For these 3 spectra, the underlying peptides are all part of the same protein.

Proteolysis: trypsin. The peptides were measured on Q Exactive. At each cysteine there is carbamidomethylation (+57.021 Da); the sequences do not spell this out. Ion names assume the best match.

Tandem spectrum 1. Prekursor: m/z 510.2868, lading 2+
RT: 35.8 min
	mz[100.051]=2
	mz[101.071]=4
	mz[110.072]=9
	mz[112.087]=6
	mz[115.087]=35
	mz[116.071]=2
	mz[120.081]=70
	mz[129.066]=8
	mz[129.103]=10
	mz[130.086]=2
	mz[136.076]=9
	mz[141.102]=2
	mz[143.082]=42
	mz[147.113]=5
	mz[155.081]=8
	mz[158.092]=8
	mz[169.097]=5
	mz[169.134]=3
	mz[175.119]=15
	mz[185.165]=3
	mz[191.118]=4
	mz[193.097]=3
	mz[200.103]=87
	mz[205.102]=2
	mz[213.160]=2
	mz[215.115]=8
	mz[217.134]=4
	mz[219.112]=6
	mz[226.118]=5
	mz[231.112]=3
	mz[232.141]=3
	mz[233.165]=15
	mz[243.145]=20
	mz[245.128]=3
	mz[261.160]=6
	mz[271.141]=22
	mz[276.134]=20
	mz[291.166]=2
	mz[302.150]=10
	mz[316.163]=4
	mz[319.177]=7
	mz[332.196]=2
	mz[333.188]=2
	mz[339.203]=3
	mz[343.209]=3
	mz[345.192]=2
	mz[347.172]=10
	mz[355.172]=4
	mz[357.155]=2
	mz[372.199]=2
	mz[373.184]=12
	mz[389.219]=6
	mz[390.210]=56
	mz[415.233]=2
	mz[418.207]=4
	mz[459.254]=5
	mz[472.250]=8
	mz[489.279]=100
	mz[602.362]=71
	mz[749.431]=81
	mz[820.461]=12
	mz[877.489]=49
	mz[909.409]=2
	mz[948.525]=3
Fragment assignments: [(175.119, "y1+ +R"), (232.141, "y2+ +G"), (333.188, "y3+ +T"), (390.210, "y4+ +G"), (489.279, "y5+ +V"), (602.362, "y6+ +I"), (749.431, "y7+ +F"), (820.461, "y8+ +A"), (877.489, "y9+ +G"), (948.525, "y10+ +A"), (143.082, "b2+ +AA"), (200.103, "b3+ +G"), (271.141, "b4+ +A"), (418.207, "b5+ +F"), (158.092, "y1-NH3+"), (215.115, "y2-NH3+"), (316.163, "y3-NH3+"), (372.199, "y4-H2O+"), (373.184, "y4-NH3+"), (472.250, "y5-NH3+"), (115.087, "a2+"), (243.145, "a4+"), (101.071, "internal-AG-CO"), (129.066, "internal-AG"), (185.165, "internal-IV-CO"), (191.118, "internal-AF-CO"), (213.160, "internal-IV"), (219.112, "internal-AF"), (233.165, "internal-FI-CO"), (261.160, "internal-FI"), (276.134, "internal-GAF"), (332.196, "internal-AFI"), (347.172, "internal-AGAF"), (389.219, "internal-GAFI"), (112.087, "immonium R-NH3"), (120.081, "immonium F")]
Plausible peptides:
1) AAGAFIVGTGR [confident, 99%]

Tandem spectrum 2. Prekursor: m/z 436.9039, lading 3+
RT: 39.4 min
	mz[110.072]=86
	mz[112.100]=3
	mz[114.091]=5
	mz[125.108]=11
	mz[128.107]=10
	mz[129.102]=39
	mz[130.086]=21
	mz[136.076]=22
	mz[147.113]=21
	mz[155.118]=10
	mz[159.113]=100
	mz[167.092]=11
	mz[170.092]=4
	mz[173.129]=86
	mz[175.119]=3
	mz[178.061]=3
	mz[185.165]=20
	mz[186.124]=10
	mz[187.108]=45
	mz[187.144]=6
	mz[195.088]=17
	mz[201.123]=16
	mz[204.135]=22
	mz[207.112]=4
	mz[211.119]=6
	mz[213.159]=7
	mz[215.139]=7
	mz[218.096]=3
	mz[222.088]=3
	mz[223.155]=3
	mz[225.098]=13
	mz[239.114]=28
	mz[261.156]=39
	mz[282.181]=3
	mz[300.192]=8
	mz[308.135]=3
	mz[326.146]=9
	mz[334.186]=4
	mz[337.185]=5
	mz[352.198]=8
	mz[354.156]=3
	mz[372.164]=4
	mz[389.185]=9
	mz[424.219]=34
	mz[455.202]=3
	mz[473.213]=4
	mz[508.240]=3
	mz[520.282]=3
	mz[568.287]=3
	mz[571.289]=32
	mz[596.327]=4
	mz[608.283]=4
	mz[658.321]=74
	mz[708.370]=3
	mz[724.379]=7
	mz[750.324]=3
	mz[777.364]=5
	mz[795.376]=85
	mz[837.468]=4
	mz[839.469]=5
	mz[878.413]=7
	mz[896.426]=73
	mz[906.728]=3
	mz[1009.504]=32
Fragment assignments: [(147.113, "y1+ +K"), (204.135, "y2+ +G"), (261.156, "y3+ +G"), (424.219, "y4+ +Y"), (571.289, "y5+ +F"), (658.321, "y6+ +S"), (795.376, "y7+ +H"), (896.426, "y8+ +T"), (1009.504, "y9+ +L"), (201.123, "b2+ +LS"), (300.192, "b3+ +V"), (129.102, "y1-H2O+"), (130.086, "y1-NH3+"), (186.124, "y2-H2O+"), (187.108, "y2-NH3+"), (777.364, "y7-H2O+"), (389.185, "y7-H2O++"), (878.413, "y8-H2O+"), (282.181, "b3-H2O+"), (173.129, "a2+"), (185.165, "internal-VL-CO"), (187.144, "internal-LT-CO"), (211.119, "internal-TH-CO"), (213.159, "internal-VL"), (215.139, "internal-LT"), (225.098, "internal-HS"), (239.114, "internal-TH"), (308.135, "internal-THS-H2O"), (326.146, "internal-THS"), (334.186, "internal-LTH-H2O"), (352.198, "internal-LTH"), (354.156, "internal-HSF-H2O"), (372.164, "internal-HSF"), (473.213, "internal-THSF"), (110.072, "immonium H"), (136.076, "immonium Y")]
Plausible peptides:
1) LSVLTHSFYGGK [confident, 99%]

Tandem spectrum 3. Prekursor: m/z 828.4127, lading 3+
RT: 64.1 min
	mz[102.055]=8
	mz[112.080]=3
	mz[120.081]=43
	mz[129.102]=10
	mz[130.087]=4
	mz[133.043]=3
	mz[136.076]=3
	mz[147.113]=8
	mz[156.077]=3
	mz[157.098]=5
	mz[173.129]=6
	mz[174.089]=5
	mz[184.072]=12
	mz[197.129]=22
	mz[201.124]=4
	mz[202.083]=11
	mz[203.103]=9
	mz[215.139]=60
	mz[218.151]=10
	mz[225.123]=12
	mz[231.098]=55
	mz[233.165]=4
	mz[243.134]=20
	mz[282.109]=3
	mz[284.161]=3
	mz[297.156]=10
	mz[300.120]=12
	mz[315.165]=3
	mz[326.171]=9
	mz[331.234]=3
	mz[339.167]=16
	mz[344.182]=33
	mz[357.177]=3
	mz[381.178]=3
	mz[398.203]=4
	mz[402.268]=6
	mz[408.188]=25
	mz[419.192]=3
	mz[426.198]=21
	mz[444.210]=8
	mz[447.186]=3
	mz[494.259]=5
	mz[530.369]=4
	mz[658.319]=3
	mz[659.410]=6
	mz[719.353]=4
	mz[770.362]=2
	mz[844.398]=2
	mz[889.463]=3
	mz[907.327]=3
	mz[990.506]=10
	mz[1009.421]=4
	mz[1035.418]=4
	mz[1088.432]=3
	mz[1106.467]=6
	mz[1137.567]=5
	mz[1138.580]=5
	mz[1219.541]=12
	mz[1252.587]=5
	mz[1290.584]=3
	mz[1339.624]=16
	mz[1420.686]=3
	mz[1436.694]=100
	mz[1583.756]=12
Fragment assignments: [(147.113, "y1+ +K"), (218.151, "y2+ +A"), (331.234, "y3+ +L"), (402.268, "y4+ +A"), (530.369, "y5+ +K"), (659.410, "y6+ +E"), (889.463, "y8+ +DD"), (990.506, "y9+ +T"), (1137.567, "y10+ +F"), (1339.624, "y12+ +SD"), (1436.694, "y13+ +P"), (1583.756, "y14+ +F"), (243.134, "b2+ +EL"), (357.177, "b3+ +N"), (444.210, "b4+ +S"), (129.102, "y1-H2O+"), (130.087, "y1-NH3+"), (201.124, "y2-NH3+"), (225.123, "b2-H2O+"), (339.167, "b3-H2O+"), (426.198, "b4-H2O+"), (770.362, "b7-NH3+"), (102.055, "a1+"), (215.139, "a2+"), (174.089, "internal-NS-CO"), (184.072, "internal-NS-H2O"), (202.083, "internal-NS"), (203.103, "internal-TE-CO"), (231.098, "internal-TE"), (282.109, "internal-PSD-H2O"), (297.156, "internal-LNS-H2O"), (300.120, "internal-PSD"), (315.165, "internal-LNS"), (326.171, "internal-ITE-H2O"), (344.182, "internal-ITE"), (447.186, "internal-FPSD"), (120.081, "immonium F"), (1138.580, "y10+ iso1")]
Plausible peptides:
1) ELNSITELFPSDFTDDEKALAK [confident, 99%]

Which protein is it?
Malate dehydrogenase (TPE_1890, S6A8T0, Treponema pedis).

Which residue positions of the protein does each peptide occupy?
ELNSITELFPSDFTDDEKALAK (7-28), LSVLTHSFYGGK (35-46), AAGAFIVGTGR (350-360).

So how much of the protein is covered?
Of 498 residues, they cover 45 (9%).